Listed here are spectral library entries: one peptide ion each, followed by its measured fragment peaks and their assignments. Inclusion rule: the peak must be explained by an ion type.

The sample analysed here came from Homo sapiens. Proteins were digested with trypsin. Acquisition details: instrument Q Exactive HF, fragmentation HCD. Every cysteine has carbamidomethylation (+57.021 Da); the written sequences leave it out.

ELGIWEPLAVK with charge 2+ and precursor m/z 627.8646
  (102.056 0.132) <a1>
  (129.103 0.263) <y1-H2O>
  (130.088 0.149) <y1-NH3>
  (147.114 0.279) <y1>
  (159.093 0.294) <immonium W>
  (215.140 0.822) <a2>
  (225.125 0.415) <b2-H2O>
  (243.137 0.211) <b2>
  (282.183 0.150) <int PLA>
  (300.157 0.380) <b3>
  (316.133 0.121) <int WE>
  (317.221 0.137) <y3>
  (381.251 0.159) <int PLAV>
  (527.358 1.000) <y5>
  (581.310 0.144) <b5-H2O>
  (638.389 0.151) <y6-H2O>
  (656.402 0.273) <y6>
  (842.482 0.930) <y7>
  (1012.586 0.361) <y9>
Reliability: 0.99

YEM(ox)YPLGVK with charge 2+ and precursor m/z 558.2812
  (84.045 0.096) <immonium E-H2O>
  (84.082 0.129) <immonium K-NH3>
  (86.097 0.877) <immonium L/I>
  (102.056 0.100) <immonium E>
  (129.103 0.203) <y1-H2O>
  (130.087 0.112) <y1-NH3>
  (136.076 1.000) <immonium Y>
  (147.113 0.202) <y1>
  (265.120 0.449) <a2>
  (293.114 0.186) <b2>
  (303.204 0.143) <y3>
  (367.236 0.075) <int PLGV>
  (440.149 0.093) <b3>
  (513.344 0.392) <y5>
  (676.407 0.223) <y6>
  (759.445 0.187) <y7-CH4SO>
  (823.439 0.196) <y7>
  (888.490 0.083) <y8-CH4SO>
Reliability: 0.99

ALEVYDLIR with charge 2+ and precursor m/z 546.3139
  (86.097 0.997) <immonium L/I>
  (102.056 0.106) <immonium E>
  (136.077 0.203) <immonium Y>
  (157.134 0.424) <a2>
  (158.094 0.098) <y1-NH3>
  (175.120 1.000) <y1>
  (185.130 0.290) <b2>
  (314.174 0.105) <b3>
  (401.293 0.120) <y3>
  (516.315 0.096) <y4>
  (679.383 0.263) <y5>
  (778.446 0.262) <y6>
  (907.490 0.312) <y7>
Reliability: 0.99